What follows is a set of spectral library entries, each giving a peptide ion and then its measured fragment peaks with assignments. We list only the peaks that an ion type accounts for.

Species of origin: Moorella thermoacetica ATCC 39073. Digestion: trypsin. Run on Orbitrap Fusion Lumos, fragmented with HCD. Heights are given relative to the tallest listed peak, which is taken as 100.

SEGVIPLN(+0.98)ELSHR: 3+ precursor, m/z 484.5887
(110.072 24%) "imm. H"
(175.119 68%) "y(1)"
(189.087 82%) "a(2)"
(217.082 45%) "b(2)"
(274.104 25%) "b(3)"
(326.172 22%) "int. PLN(+0.98)"
(399.208 27%) "y(3)"
(512.295 22%) "y(4)"
(641.337 26%) "y(5)"
(756.365 66%) "y(6)"
(869.448 32%) "y(7)"
(966.503 100%) "y(8)"
Confidence: 99%

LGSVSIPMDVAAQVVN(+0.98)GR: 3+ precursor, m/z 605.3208
(175.119 21%) "y(1)"
(232.141 81%) "y(2)"
(240.135 19%) "b(3)-H2O"
(344.128 81%) "int. PMD"
(347.164 27%) "y(3)"
(408.222 17%) "y(8)²⁺"
(426.237 18%) "b(5)-H2O"
(443.197 25%) "int. PMDV"
(446.236 81%) "y(4)"
(514.233 24%) "int. PMDVA"
(539.319 35%) "b(6)-H2O"
(545.305 91%) "y(5)"
(629.314 35%) "y(12)²⁺"
(673.364 74%) "y(6)"
(744.401 100%) "y(7)"
(815.440 86%) "y(8)"
(900.449 34%) "b(9)"
(914.514 18%) "y(9)"
(1029.535 37%) "y(10)"
Confidence: 99%